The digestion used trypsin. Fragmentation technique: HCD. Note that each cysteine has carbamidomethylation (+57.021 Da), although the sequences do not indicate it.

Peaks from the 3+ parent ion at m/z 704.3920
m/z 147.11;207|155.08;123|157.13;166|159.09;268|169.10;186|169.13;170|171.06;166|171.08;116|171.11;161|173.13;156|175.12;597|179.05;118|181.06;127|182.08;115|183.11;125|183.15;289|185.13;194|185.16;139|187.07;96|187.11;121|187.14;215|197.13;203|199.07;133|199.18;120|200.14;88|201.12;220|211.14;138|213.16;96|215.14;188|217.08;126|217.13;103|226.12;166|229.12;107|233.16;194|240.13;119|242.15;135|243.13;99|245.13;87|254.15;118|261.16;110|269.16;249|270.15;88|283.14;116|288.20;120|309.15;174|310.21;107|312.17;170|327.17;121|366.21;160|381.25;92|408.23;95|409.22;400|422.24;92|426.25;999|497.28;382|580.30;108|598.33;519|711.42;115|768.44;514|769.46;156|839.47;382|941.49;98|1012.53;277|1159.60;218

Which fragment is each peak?
175.12 = y1; 426.25 = y4; 497.28 = y5; 598.33 = y6; 711.42 = y7; 768.44 = y8; 839.47 = y9; 217.08 = b2; 941.49 = b9; 1012.53 = b10; 1159.60 = b11; 580.30 = b11++; 312.17 = y3-NH3; 408.23 = y4-H2O; 409.22 = y4-NH3; 199.07 = b2-H2O; 155.08 = int PG; 157.13 = int IA-CO; 169.10 = int AP; 171.11 = int VA; 183.15 = int PI-CO; 185.13 = int IA; 185.16 = int IV-CO; 187.14 = int LT-CO; 197.13 = int LT-H2O; 211.14 = int PI; 213.16 = int IV; 215.14 = int LT; 233.16 = int FI-CO; 242.15 = int IAG; 261.16 = int FI; 270.15 = int TAP; 310.21 = int PIV; 381.25 = int PIVA

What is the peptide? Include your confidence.
* ESGTEKPIVAFIAGLTAPPGR (0.90)

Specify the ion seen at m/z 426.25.
m/z 426.25 is y4: the last 4 residues (PPGR), charge 1+.